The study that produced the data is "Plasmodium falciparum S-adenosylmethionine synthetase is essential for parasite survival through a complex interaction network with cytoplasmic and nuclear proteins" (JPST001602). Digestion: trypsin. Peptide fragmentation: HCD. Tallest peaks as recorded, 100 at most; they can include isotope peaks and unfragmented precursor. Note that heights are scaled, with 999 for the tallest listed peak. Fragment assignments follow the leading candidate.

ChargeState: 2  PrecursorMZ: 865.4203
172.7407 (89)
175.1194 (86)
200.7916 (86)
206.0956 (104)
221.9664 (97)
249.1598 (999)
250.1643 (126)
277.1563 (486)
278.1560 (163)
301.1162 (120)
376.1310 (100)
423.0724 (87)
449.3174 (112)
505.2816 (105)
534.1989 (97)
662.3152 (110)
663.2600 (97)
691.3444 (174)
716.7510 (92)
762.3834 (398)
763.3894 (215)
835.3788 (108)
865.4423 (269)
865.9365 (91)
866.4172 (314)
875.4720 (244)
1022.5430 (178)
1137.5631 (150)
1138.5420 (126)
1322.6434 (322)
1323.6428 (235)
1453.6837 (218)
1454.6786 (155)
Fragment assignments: 278.16 = y2, 505.28 = y4, 691.34 = y6, 762.38 = y7, 875.47 = y8, 1022.54 = y9, 1137.56 = y10, 1322.64 = y12, 1453.68 = y13, 277.16 = b2, 249.16 = a2, 301.12 = GQD internal, 250.16 = a2 13C, 763.39 = y7 13C, 1323.64 = y12 13C, 1454.68 = y13 13C
Ranking:
* YIMGQDFIAADNIMK, high, 99%
Modified residues: none
Bonds covered: 9 of 14
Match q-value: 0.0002
Observed mass: 1728.826 Da
Stretches of unproven order: Y1-I2, G4-Q5, A10-D11, N12-I13, M14-K15